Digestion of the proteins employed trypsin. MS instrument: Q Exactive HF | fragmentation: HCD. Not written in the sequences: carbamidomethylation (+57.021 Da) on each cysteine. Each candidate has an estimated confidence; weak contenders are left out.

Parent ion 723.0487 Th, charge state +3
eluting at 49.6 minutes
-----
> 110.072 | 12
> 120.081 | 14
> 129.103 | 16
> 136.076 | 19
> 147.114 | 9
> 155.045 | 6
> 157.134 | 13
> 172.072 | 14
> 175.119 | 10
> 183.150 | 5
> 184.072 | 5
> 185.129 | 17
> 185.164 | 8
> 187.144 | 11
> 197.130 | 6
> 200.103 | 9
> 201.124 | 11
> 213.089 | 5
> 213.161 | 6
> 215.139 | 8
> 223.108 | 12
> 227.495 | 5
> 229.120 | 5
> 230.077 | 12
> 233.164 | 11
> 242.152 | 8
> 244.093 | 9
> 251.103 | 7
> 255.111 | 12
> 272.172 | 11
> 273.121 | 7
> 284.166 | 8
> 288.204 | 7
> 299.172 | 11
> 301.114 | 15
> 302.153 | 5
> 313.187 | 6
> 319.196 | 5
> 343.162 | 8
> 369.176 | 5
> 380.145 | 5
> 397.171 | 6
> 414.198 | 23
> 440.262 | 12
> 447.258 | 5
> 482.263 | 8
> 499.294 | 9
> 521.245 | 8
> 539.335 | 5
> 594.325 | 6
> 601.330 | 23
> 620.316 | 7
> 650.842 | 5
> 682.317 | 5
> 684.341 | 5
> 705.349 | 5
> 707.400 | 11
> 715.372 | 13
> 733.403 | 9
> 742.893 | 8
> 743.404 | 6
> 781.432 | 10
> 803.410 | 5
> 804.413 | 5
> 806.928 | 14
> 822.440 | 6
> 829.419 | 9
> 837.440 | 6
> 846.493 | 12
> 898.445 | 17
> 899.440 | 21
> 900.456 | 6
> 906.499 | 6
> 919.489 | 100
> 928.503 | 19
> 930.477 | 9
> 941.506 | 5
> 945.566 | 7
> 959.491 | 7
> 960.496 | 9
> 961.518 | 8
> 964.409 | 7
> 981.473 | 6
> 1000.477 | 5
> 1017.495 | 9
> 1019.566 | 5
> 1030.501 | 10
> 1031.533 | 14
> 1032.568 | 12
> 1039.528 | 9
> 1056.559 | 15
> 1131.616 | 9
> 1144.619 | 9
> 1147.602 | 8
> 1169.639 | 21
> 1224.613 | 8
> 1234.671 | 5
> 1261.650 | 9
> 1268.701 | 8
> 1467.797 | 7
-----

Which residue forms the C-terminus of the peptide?
Lysine [K].

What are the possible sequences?
GNTADQIAQVLQFNQVGVHK, 99%

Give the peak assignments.
- 147.114: y1
- 440.262: y4
- 539.335: y5
- 781.432: y7
- 928.503: y8
- 1056.559: y9
- 1169.639: y10
- 1268.701: y11
- 1467.797: y13
- 172.072: b2
- 273.121: b3
- 129.103: y1-H2O
- 1039.528: y9-NH3
- 155.045: b2-NH3
- 255.111: b3-H2O
- 682.317: b7-H2O
- 981.473: b10-NH3
- 110.072: immonium H
- 120.081: immonium F
Further peaks fit a co-eluting peptide: SDIGEVILVGGMTR (2+), giving y1 175.119, y6 620.316, y7 733.403, y8 846.493, y11 1131.616